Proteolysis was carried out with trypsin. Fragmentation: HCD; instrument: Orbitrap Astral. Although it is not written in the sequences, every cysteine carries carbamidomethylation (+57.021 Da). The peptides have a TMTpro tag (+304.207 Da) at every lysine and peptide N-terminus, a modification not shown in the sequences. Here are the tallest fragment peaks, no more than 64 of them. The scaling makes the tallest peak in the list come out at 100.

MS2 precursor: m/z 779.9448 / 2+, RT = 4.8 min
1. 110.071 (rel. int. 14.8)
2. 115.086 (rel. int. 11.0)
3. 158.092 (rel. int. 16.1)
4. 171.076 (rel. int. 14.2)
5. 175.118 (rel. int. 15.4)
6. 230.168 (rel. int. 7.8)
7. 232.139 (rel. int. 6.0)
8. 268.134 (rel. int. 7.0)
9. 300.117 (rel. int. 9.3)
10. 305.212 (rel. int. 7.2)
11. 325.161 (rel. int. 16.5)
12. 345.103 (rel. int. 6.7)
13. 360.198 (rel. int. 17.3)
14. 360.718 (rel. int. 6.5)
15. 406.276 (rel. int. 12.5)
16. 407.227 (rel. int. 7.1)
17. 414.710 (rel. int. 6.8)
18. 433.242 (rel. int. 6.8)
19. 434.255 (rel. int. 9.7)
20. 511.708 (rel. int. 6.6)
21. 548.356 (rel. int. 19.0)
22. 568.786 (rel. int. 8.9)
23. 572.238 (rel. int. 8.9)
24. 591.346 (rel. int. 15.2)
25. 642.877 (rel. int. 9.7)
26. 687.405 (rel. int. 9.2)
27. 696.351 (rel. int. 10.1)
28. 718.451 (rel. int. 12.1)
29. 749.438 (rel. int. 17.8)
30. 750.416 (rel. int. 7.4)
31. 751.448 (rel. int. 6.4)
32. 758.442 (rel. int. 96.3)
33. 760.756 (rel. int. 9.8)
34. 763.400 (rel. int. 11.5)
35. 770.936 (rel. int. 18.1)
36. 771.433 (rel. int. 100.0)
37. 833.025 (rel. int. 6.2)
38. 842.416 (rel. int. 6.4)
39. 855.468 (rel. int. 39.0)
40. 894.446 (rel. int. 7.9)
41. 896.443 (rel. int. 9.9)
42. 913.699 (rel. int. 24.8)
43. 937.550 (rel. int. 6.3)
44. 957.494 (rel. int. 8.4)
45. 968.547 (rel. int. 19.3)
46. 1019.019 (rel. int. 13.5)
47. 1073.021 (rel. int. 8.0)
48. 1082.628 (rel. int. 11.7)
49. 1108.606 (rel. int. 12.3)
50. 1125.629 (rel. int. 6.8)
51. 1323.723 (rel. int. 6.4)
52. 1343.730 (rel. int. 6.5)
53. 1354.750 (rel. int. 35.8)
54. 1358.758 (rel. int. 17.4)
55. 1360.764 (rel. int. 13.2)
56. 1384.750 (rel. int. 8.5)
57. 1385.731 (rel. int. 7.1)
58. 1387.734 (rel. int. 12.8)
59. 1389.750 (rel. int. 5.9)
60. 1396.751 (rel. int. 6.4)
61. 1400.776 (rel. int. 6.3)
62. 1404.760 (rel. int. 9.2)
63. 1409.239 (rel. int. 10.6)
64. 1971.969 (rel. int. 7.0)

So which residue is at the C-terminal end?
R, that is, arginine.

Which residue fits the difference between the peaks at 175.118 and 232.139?
The residue mass of glycine (G) is 57.021, which matches the gap of 57.021.

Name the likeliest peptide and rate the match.
ER(+0.98)LGPLVEQGR
P(correct): 90%

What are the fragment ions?
* 771.43 = prec-NH3(2+)
* 855.47 = y8
* 968.55 = y9
* 770.94 = prec-H2O(2+)
* 360.20 = y3
* 158.09 = y1-NH3
* 175.12 = y1
* 591.35 = b2
* 1108.61 = y10-NH3
* 434.26 = b1
* 687.41 = b3-NH3
* 1384.75 = b10
* 305.21 = whole tag
* 1125.63 = y10
* 232.14 = y2

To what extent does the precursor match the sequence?
-3.1 ppm, based on a calculated m/z of 779.9472.